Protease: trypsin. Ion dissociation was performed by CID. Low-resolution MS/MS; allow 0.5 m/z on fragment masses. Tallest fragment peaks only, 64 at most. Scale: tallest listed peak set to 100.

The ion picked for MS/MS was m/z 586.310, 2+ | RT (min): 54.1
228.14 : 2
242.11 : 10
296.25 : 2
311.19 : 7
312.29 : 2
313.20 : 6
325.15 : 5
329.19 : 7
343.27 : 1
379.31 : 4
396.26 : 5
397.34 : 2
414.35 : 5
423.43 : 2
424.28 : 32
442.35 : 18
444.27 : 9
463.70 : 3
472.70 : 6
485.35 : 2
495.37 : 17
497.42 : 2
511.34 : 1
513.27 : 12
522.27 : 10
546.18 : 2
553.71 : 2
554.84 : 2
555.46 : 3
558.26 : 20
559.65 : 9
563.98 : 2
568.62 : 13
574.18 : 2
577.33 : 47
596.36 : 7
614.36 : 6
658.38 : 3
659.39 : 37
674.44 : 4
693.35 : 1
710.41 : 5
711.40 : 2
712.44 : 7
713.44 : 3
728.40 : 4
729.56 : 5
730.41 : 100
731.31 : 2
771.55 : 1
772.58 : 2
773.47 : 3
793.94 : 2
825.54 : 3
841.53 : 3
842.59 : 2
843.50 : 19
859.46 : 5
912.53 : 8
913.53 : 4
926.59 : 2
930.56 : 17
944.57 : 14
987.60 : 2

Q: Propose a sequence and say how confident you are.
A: GAVTIATNMAGR[Label:13C(6)15N(4)]
Reliability: 99%

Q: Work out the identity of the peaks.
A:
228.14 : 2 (b3+)
242.11 : 10 (y2+)
296.25 : 2 (unassigned)
311.19 : 7 (b4-H2O+)
312.29 : 2 (unassigned)
313.20 : 6 (y3+)
325.15 : 5 (unassigned)
329.19 : 7 (b4+)
343.27 : 1 (unassigned)
379.31 : 4 (unassigned)
396.26 : 5 (unassigned)
397.34 : 2 (unassigned)
414.35 : 5 (a5+)
423.43 : 2 (unassigned)
424.28 : 32 (b5-H2O+)
442.35 : 18 (b5+)
444.27 : 9 (y4+)
463.70 : 3 (unassigned)
472.70 : 6 (unassigned)
485.35 : 2 (a6+)
495.37 : 17 (b6-H2O+)
497.42 : 2 (unassigned)
511.34 : 1 (unassigned)
513.27 : 12 (b6+)
522.27 : 10 (y10++)
546.18 : 2 (unassigned)
553.71 : 2 (unassigned)
554.84 : 2 (unassigned)
555.46 : 3 (unassigned)
558.26 : 20 (y5+)
559.65 : 9 (unassigned)
563.98 : 2 (unassigned)
568.62 : 13 (unassigned)
574.18 : 2 (unassigned)
577.33 : 47 (precursor-H2O++)
596.36 : 7 (b7-H2O+)
614.36 : 6 (b7+)
658.38 : 3 (unassigned)
659.39 : 37 (y6+)
674.44 : 4 (unassigned)
693.35 : 1 (unassigned)
710.41 : 5 (b8-H2O+)
711.40 : 2 (unassigned)
712.44 : 7 (y7-H2O+)
713.44 : 3 (unassigned)
728.40 : 4 (b8+)
729.56 : 5 (unassigned)
730.41 : 100 (y7+)
731.31 : 2 (y7+ 13C)
771.55 : 1 (unassigned)
772.58 : 2 (unassigned)
773.47 : 3 (unassigned)
793.94 : 2 (unassigned)
825.54 : 3 (y8-H2O+)
841.53 : 3 (b9-H2O+)
842.59 : 2 (unassigned)
843.50 : 19 (y8+)
859.46 : 5 (b9+)
912.53 : 8 (b10-H2O+)
913.53 : 4 (unassigned)
926.59 : 2 (unassigned)
930.56 : 17 (b10+)
944.57 : 14 (y9+)
987.60 : 2 (b11+)